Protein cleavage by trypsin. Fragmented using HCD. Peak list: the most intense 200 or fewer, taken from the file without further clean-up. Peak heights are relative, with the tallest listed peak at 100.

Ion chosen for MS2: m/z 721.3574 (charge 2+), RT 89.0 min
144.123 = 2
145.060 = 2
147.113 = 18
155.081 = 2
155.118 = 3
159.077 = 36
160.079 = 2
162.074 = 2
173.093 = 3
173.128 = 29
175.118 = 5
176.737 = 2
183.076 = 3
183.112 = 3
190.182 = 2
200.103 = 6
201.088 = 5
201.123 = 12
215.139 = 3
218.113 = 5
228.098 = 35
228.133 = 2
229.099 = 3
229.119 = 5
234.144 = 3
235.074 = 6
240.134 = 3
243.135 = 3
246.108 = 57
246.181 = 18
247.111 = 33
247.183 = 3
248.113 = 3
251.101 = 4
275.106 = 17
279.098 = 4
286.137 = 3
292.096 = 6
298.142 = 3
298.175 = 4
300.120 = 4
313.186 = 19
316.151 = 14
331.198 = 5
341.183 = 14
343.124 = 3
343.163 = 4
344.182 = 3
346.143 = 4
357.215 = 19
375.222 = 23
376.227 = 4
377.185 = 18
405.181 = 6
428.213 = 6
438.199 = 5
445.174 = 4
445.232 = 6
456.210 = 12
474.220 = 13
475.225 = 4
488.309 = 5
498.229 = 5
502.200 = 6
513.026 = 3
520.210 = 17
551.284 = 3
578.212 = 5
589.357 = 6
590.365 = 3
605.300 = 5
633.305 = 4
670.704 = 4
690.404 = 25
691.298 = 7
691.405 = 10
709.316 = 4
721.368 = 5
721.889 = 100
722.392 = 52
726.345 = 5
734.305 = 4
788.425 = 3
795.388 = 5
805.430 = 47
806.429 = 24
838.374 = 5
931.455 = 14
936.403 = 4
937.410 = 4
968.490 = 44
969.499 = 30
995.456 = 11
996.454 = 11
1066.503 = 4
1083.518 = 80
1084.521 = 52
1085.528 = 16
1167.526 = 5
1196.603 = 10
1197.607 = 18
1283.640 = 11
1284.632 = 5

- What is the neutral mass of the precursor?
  Mass (neutral) 1440.700 Da, computed as (m/z − 1.00728) × 2.

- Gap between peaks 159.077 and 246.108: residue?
  A difference of 87.031 is observed; it matches serine (S), residue mass 87.032.

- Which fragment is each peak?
  145.060 is internal GS, 147.113 is y(1), 159.077 is b(2), 160.079 is b(2) isotope, 173.128 is internal SL-CO, 183.112 is internal SL-H2O, 201.123 is internal SL, 215.139 is internal TI, 218.113 is a(3), 228.098 is b(3)-H2O, 229.099 is b(3)-H2O isotope, 229.119 is internal LD, 243.135 is internal IE, 246.108 is b(3), 246.181 is y(2), 247.183 is y(2) isotope, 251.101 is internal DY-CO, 279.098 is internal DY, 298.142 is internal SLD-H2O, 316.151 is internal SLD, 341.183 is b(4)-H2O, 344.182 is internal TIE, 357.215 is y(3)-H2O, 375.222 is y(3), 376.227 is y(3) isotope, 445.232 is internal TTIE, 456.210 is b(5)-H2O, 474.220 is b(5), 475.225 is b(5) isotope, 488.309 is y(4), 589.357 is y(5), 590.365 is y(5) isotope, 690.404 is y(6), 691.405 is y(6) isotope, 734.305 is b(7)-H2O, 805.430 is y(7), 806.429 is y(7) isotope, 936.403 is b(9)-H2O, 937.410 is b(9)-H2O isotope, 968.490 is y(8), 969.499 is y(8) isotope, 1066.503 is y(9)-NH3, 1083.518 is y(9), 1084.521 is y(9) isotope, 1085.528 is y(9) 2nd isotope, 1196.603 is y(10), 1283.640 is y(11)

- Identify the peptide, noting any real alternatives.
  TGSLDYDTTIEVK
Confidence: 99%
Not ruled out: -

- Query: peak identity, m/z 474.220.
  m/z: 474.220 | Ion: b(5) | Description: the first 5 residues (TGSLD), charge 1+